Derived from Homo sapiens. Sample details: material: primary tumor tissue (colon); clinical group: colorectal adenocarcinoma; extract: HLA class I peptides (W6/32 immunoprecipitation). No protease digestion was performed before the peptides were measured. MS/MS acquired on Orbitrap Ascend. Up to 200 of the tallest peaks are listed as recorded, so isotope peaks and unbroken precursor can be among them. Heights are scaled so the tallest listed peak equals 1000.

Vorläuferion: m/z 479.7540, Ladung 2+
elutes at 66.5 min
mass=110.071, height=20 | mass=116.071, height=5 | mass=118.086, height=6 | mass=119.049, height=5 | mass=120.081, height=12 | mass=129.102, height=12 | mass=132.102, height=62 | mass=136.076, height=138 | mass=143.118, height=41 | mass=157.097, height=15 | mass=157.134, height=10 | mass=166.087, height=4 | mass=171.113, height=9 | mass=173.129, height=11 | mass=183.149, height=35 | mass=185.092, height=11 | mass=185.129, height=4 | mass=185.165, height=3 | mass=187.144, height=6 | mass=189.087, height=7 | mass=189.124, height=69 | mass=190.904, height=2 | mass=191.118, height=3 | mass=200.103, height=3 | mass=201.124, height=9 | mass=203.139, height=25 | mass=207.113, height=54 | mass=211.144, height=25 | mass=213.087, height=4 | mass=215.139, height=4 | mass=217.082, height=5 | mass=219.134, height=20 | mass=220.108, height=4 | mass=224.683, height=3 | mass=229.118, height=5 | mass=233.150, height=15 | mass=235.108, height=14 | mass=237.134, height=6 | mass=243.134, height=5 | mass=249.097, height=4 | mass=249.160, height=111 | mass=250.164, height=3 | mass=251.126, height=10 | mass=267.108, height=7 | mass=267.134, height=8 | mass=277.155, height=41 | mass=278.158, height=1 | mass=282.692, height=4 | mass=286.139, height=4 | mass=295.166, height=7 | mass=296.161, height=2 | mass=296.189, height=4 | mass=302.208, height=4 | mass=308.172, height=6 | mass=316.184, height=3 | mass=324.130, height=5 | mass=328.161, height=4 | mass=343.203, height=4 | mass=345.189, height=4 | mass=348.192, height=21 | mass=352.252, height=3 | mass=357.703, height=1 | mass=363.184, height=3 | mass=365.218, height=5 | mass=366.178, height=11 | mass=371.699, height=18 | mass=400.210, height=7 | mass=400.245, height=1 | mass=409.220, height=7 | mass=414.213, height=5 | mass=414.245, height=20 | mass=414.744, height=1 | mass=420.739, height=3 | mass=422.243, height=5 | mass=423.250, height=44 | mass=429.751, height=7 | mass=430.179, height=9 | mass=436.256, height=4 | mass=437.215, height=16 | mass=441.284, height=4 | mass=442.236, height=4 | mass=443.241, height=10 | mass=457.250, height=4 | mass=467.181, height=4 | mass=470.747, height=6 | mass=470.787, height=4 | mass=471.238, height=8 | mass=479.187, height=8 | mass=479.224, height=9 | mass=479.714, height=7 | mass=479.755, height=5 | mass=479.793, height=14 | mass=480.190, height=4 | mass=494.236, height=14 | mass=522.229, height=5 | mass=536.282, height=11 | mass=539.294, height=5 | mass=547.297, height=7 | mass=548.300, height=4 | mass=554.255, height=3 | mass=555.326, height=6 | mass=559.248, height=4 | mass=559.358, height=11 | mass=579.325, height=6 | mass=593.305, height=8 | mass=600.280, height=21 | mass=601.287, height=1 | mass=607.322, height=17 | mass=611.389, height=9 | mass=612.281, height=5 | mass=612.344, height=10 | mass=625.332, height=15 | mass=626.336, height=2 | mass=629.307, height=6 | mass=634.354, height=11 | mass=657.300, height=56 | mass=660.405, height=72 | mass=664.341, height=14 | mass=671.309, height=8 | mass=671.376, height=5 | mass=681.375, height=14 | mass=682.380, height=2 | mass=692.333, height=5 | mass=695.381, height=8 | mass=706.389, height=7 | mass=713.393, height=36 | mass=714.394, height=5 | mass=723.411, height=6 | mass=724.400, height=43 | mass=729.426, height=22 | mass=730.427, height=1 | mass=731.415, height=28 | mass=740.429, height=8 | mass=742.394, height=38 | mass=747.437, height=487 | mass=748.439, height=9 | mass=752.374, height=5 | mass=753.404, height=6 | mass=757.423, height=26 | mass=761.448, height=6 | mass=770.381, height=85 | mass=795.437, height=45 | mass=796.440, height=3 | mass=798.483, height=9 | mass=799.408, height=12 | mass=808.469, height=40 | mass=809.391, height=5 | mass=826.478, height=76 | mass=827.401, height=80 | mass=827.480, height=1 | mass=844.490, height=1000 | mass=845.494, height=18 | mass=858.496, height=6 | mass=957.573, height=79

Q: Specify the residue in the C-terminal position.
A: Leucine or isoleucine (L/I).

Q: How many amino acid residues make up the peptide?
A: It has 9 residues.

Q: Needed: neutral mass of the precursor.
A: 957.493 Da [(m/z − 1.00728) × 2].

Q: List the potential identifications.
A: YAVHEGLGL
Certainty: high

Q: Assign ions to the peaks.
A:
132.102: y1 +L
189.124: y2 +G
302.208: y3 +L
625.332: y6 +HEG
724.400: y7 +V
795.437: y8 +A
235.108: b2 +YA
471.238: b4 +VH
600.280: b5 +E
657.300: b6 +G
770.381: b7 +L
827.401: b8 +G
171.113: y2-H2O
607.322: y6-H2O
706.389: y7-H2O
752.374: b7-H2O
809.391: b8-H2O
207.113: a2
443.241: a4
629.307: a6
742.394: a7
799.408: a8
470.747: p-H2O(2+)
479.755: p(2+)
308.172: int(AVH)
324.130: int(HEG)
366.178: int(VHE)
437.215: int(AVHE)
110.071: imm H
136.076: imm Y
601.287: b5 iso1
626.336: y6 iso1
796.440: y8 iso1
Further peaks fit a co-eluting peptide: LPSTRLGTL/2 at m/z 479.29, with b2 211.144, y2 233.150, b5 555.326, y5 559.358, y6 660.405, y7 747.437, b8 826.478, y8 844.490